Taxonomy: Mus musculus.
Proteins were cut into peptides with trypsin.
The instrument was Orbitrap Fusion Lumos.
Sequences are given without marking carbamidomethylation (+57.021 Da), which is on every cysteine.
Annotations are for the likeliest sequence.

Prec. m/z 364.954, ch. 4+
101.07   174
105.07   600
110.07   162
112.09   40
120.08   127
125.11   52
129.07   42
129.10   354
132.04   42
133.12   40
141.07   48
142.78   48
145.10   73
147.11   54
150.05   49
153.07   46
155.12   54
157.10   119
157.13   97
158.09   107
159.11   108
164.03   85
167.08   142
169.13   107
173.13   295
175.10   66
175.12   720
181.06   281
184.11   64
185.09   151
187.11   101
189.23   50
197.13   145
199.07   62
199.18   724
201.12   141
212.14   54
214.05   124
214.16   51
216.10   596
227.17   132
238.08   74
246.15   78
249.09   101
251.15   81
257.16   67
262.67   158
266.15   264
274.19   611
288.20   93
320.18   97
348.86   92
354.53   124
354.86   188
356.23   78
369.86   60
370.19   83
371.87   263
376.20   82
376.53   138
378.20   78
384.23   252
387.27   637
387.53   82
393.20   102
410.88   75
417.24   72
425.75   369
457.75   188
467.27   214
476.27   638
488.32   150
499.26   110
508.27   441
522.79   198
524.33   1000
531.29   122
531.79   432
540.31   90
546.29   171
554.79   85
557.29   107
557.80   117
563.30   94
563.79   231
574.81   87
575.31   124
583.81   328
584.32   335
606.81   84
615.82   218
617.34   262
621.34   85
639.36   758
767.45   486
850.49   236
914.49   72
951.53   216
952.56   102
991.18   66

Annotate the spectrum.
* 175.12 = y1
* 274.19 = y2
* 387.27 = y3
* 524.33 = y4
* 262.67 = y4^2
* 639.36 = y5
* 320.18 = y5^2
* 767.45 = y6
* 384.23 = y6^2
* 914.49 = y7
* 457.75 = y7^2
* 508.27 = y8^2
* 615.82 = y10^2
* 410.88 = y10^3
* 227.17 = b2
* 158.09 = y1-NH3
* 257.16 = y2-NH3
* 850.49 = y7-CH4SO
* 425.75 = y7-CH4SO^2
* 951.53 = y8-CH4SO
* 476.27 = y8-CH4SO^2
* 499.26 = y8-H2O^2
* 563.30 = y9-H2O^2
* 563.79 = y9-NH3^2
* 583.81 = y10-CH4SO^2
* 606.81 = y10-H2O^2
* 199.18 = a2
* 101.07 = imm(Q)
* 110.07 = imm(H)
* 112.09 = imm(R-NH3)
* 584.32 = y10-CH4SO^2+i

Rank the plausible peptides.
#1 LLSQTM[Oxidation]KDHLVR - very strong